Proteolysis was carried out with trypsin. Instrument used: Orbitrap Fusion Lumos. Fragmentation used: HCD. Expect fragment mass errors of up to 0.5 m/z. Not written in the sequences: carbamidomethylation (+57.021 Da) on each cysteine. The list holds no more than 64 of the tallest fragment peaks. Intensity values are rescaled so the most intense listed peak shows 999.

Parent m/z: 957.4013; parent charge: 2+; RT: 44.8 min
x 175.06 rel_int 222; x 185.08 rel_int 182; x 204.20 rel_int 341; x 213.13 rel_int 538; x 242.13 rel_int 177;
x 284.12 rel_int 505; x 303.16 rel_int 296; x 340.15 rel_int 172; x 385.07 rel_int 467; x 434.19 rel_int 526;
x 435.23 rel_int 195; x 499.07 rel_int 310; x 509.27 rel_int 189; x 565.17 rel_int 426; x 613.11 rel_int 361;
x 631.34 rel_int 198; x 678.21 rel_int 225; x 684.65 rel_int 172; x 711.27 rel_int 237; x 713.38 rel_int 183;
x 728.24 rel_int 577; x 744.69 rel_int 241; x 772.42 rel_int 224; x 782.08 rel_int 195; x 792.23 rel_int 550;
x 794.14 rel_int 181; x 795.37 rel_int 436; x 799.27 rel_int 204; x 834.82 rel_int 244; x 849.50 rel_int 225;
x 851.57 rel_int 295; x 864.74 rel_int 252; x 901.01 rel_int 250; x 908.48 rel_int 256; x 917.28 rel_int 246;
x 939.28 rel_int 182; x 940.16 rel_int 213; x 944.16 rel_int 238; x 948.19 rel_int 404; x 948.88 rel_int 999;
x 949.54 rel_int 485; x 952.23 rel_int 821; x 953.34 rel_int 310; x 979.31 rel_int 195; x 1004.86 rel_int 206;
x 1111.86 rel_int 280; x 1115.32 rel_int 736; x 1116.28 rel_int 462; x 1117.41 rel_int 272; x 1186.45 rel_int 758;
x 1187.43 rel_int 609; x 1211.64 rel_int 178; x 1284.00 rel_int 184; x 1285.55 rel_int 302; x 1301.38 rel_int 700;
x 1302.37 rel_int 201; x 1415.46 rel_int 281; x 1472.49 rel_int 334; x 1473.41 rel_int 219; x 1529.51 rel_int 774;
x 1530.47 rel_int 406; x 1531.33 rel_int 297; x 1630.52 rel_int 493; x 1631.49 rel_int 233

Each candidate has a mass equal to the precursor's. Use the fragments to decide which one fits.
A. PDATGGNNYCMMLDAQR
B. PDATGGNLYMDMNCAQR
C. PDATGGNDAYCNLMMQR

Choice C (PDATGGNDAYCNLMMQR). Matched b and y ions: 16 for A, 14 for B and 23 for C.

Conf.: confident, 99%
Ion assignments:
175.06: y1
185.08: a2
213.13: b2
284.12: b3
303.16: y2
385.07: b4
434.19: y3
435.23: y3 isotope
499.07: b6
565.17: y4
613.11: b7
678.21: y5
728.24: b8
782.08: b9-NH3
792.23: y6
799.27: b9
851.57: y15^2+
948.19: parent-H2O^2+
952.23: y7
953.34: y7 isotope
1115.32: y8
1116.28: y8 isotope
1186.45: y9
1187.43: y9 isotope
1301.38: y10
1302.37: y10 isotope
1415.46: y11
1472.49: y12
1473.41: y12 isotope
1529.51: y13
1530.47: y13 isotope
1630.52: y14
1631.49: y14 isotope